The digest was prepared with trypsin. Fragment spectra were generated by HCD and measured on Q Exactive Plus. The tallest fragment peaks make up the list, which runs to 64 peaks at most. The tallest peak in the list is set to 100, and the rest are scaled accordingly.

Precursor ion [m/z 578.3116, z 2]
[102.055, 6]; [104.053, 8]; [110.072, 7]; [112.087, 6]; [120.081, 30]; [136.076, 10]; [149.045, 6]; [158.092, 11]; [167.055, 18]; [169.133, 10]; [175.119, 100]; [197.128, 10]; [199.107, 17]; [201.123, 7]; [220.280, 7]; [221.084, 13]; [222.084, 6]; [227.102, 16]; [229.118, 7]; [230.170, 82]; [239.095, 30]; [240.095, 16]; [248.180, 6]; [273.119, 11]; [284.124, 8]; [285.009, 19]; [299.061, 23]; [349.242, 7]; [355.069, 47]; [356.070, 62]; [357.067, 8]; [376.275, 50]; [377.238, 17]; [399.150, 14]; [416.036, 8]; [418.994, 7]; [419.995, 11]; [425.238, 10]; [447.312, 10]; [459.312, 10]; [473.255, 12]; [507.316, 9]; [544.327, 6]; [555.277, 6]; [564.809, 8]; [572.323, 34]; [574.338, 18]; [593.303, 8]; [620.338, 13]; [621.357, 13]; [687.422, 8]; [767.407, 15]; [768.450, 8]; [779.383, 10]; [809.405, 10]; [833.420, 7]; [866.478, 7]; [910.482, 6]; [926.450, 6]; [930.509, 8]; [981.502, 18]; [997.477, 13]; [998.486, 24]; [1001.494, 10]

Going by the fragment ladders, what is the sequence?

A precursor at m/z 578.3116 with charge 2+ means a neutral mass of 1154.609 Da.

Reading the y ions from the C-terminus, with water plus a proton (19.018) as the start:
y1 175.119: +156.101 = R
y ion 593.303: +418.184 = a gap that this step does not resolve
y ion 779.383: +186.080 = W
Final y -> MH+: 376.23 = F with the terminal +229.16

b series, read from the N-terminus, starting from a proton (1.007):
b1 377.238: +376.231 = F with the terminal +229.16
b3 620.338: +243.100 = possibly D + Q, or E + N, or G + W (order not shown)
b4 767.407: +147.069 = F
b5 866.478: +99.071 = V
b6 981.502: +115.024 = D
Last b ion to MH+ minus water: 156.10 = R

The complement of y 593.303 lies 57.02 from b 620.338: G

The matching peptide is (tmt)-FWGFVDR; 1154.608 Da is its calculated mass.

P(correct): 99%
Marked peaks: 112.087 -> imm(R-NH3); 120.081 -> imm(F); 158.092 -> y1-NH3; 175.119 -> y1; 230.170 -> tag ion; 273.119 -> y2-NH3; 349.242 -> a1; 377.238 -> b1; 593.303 -> y5; 620.338 -> b3; 767.407 -> b4; 779.383 -> y6; 866.478 -> b5; 981.502 -> b6